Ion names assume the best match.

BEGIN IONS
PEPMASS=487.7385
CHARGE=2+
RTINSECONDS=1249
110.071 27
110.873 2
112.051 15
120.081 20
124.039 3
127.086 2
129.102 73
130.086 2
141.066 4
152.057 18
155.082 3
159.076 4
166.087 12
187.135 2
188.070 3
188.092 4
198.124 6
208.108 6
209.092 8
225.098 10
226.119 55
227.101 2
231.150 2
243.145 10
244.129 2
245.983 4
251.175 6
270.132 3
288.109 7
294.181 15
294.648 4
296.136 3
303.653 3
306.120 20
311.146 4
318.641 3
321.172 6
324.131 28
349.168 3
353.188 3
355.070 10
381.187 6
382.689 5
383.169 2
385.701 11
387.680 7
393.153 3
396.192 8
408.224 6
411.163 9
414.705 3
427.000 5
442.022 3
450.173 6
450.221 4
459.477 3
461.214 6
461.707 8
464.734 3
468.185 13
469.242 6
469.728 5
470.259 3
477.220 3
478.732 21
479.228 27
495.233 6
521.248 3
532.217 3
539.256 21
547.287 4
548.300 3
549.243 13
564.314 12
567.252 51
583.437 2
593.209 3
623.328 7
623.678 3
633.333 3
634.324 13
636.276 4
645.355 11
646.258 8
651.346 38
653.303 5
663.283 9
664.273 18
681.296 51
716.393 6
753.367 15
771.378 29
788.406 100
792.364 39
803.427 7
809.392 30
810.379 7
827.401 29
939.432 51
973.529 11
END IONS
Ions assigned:
ion	m/z
y1 +F	166.087
y2 +K	294.181
y3 +N	408.224
y5 +GV	564.314
y6 +S	651.346
y7 +H	788.406
b3 +GEH	324.131
b4 +S	411.163
b5 +G	468.185
b6 +V	567.252
b7 +N	681.296
b8 +K	809.392
y5-NH3	547.287
y6-H2O	633.333
y6-NH3	634.324
y7-NH3	771.378
y7-H2O++	385.701
y8-H2O++	450.221
b3-H2O	306.120
b4-H2O	393.153
b5-H2O	450.173
b6-H2O	549.243
b7-H2O	663.283
b7-NH3	664.273
b8-NH3	792.364
b8-H2O++	396.192
a2	159.076
a3	296.136
a4	383.169
a6	539.256
a7	653.303
precursor-H2O++	478.732
precursor-NH3++	479.228
HS internal	225.098
SGV-H2O internal	226.119
NK internal	243.145
SGV internal	244.129
HSGV internal	381.187
imm. H	110.071
imm. F	120.081
Rank 1: GEHSGVNKF
Match probability: 99%
Mods: none | Calculated mass: 973.4617 Da | Precursor error: +0.7 ppm | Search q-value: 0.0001 | Source protein: DENN domain-containing protein 2A (DENND2A, Q9ULE3) | Protein positions: 987-995

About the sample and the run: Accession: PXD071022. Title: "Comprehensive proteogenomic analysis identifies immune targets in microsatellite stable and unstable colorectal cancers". Species of origin: Homo sapiens. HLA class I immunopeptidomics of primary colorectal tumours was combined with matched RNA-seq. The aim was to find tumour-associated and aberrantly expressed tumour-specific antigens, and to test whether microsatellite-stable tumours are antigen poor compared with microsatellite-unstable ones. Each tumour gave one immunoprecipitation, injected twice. Protease digestion: not performed. The instrument used was Orbitrap Ascend.